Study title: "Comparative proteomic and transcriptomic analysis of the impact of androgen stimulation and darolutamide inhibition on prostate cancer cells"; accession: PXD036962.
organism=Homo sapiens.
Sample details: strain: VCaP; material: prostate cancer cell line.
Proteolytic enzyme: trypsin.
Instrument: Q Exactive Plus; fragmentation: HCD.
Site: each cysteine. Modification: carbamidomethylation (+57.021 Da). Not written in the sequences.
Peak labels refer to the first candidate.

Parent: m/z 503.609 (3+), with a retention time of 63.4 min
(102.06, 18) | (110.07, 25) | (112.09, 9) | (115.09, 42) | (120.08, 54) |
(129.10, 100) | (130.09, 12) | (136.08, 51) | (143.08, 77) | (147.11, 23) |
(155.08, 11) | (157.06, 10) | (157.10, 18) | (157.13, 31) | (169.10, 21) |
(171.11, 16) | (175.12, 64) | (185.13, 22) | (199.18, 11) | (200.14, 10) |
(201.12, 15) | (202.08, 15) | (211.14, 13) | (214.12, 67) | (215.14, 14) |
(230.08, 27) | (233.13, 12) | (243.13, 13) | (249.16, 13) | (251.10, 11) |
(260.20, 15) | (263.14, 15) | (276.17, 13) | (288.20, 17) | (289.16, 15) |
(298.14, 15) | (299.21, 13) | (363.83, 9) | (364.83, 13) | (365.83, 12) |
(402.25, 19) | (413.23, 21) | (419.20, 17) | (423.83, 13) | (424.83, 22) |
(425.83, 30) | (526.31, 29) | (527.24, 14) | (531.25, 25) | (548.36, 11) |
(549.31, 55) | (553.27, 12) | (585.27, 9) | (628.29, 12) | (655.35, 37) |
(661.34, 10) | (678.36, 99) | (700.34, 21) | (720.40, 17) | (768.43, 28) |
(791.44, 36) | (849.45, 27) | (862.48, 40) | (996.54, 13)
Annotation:
  175.12 y1 +R
  276.17 y2 +T
  413.23 y3 +H
  526.31 y4 +L
  655.35 y5 +E
  768.43 y6 +L
  996.54 y8 +DI
  628.29 b6
  171.11 a2
  102.06 immonium E
  110.07 immonium H
  112.09 immonium R-NH3
Best match: TPSNLDILELHTR - 99%
Formula: C65H109N19O22
Explained intensity: 18%
Bond coverage: 8 of 12
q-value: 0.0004
Protein: Lysine-specific demethylase 7A (KDM7A, Q6ZMT4)
Protein's organism: Homo sapiens
Further peaks fit a co-eluting peptide: AAALEFLNR (2+), giving b2 143.08, b3 214.12, y2 289.16, y4 549.31, y5 678.36, y6 791.44, y7 862.48